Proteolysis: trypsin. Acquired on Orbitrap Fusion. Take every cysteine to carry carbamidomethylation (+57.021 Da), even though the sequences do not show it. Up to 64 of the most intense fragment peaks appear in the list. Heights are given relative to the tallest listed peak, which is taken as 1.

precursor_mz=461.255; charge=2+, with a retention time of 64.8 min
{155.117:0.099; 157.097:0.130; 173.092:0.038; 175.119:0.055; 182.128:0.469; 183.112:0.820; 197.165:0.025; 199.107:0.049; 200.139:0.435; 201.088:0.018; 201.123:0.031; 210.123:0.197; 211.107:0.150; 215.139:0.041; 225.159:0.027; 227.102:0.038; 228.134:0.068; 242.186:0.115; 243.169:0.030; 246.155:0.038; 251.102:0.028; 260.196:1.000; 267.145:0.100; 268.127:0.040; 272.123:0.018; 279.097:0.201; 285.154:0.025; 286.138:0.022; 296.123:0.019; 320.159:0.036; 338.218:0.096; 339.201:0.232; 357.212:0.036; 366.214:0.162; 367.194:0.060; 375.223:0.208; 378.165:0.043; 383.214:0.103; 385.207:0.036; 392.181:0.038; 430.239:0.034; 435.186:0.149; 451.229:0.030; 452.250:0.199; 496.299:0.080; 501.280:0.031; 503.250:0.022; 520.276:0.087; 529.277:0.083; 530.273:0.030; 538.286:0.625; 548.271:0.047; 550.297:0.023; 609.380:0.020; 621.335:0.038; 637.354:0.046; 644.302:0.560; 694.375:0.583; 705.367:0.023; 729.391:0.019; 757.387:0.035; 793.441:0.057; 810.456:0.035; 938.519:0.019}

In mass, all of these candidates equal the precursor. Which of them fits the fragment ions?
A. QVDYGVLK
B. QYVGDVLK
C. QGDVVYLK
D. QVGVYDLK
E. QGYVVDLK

D - QVGVYDLK. How many b and y ions does each candidate match? 4 for A, 2 for B, 2 for C, 8 for D and 3 for E.

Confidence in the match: 99%
Identified fragments:
157.097,internal VG
200.139,a2
210.123,b2-H2O
211.107,b2-NH3
228.134,b2
242.186,y2-H2O
243.169,y2-NH3
251.102,internal YD-CO
260.196,y2
267.145,b3-H2O
268.127,b3-NH3
279.097,internal YD
285.154,b3
320.159,internal GVY
357.212,y3-H2O
366.214,b4-H2O
367.194,b4-NH3
375.223,y3
378.165,internal VYD
392.181,internal YDL
435.186,internal GVYD
452.250,precursor-H2O(2+)
520.276,y4-H2O
529.277,b5-H2O
538.286,y4
637.354,y5
644.302,b6-H2O
694.375,y6
757.387,b7-H2O
793.441,y7